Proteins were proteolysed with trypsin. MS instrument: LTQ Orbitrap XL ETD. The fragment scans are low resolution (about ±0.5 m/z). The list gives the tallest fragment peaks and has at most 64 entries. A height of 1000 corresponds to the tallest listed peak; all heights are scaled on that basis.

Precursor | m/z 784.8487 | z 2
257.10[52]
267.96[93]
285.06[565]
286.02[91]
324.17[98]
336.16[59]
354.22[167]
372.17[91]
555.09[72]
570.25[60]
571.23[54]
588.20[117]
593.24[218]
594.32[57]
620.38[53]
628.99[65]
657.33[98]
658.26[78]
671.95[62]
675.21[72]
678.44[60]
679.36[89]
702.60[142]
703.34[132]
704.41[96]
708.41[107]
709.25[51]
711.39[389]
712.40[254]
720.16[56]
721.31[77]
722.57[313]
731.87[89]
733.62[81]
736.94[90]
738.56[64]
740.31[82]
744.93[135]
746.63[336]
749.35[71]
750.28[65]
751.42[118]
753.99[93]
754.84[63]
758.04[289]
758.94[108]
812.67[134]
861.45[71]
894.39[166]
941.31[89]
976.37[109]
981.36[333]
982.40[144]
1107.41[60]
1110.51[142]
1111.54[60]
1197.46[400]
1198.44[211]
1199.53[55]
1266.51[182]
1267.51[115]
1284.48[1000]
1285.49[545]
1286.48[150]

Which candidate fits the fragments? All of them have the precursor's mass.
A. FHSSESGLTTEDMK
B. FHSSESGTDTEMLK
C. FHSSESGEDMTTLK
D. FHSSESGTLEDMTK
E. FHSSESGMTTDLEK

Choose C, FHSSESGEDMTTLK. For the b and y ions, the match counts are 11 for A, 11 for B, 16 for C, 11 for D and 11 for E.

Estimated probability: 99%
Assigned peaks:
ion	m/z
y5	593.24
y6	708.41
y8	894.39
y9	981.36
y10	1110.51
y11	1197.46
y12	1284.48
y13²⁺	711.39
b2	285.06
b3	372.17
b5	588.20
b6	675.21
b8	861.45
b9	976.37
b10	1107.41
y12-H2O	1266.51
b3-H2O	354.22
b5-H2O	570.25
b6-H2O	657.33
a2	257.10
y5 isotope	594.32
y6 isotope	709.25
y9 isotope	982.40
y10 isotope	1111.54
y11 isotope	1198.44
y12 isotope	1285.49